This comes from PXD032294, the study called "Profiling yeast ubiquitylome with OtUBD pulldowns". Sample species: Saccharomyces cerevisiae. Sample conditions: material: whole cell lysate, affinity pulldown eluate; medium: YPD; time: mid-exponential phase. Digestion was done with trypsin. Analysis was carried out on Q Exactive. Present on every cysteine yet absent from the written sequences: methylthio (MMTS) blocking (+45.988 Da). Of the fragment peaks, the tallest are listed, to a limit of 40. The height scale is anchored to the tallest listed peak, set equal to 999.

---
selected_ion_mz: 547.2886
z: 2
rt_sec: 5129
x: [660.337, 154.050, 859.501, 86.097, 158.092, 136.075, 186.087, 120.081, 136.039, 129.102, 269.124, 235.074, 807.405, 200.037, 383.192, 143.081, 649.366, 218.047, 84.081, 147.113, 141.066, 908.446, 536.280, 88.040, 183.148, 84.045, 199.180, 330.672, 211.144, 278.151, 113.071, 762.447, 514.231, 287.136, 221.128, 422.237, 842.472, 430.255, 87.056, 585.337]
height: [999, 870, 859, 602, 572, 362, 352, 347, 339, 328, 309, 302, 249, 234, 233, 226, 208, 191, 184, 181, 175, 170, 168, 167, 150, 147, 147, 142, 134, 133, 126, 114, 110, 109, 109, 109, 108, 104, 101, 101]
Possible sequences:
1) SM(+15.99)PLINFQK, firm
Backbone bonds with an ion: 6 of 8
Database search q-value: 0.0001
Protein match: Nucleolar complex protein 2 (NOC2, P39744)
Protein's organism: Saccharomyces cerevisiae
Measured neutral mass: 1092.563 Da
Order not fixed by the main ion series: S1-M2, F7-Q8
Explained peaks: y1 +K = 147.113; y3 +FQ = 422.237; y4 +N = 536.280; y5 +I = 649.366; y6 +L = 762.447; y7 +P = 859.501; y7²⁺ = 430.255; b2 +SM(+15.99) = 235.074; y1-H2O = 129.102; y7-NH3 = 842.472; internal-PLINF = 585.337; imm. Q-NH3 = 84.045; imm. K-NH3 = 84.081; imm. L/I = 86.097; imm. N = 87.056; imm. F = 120.081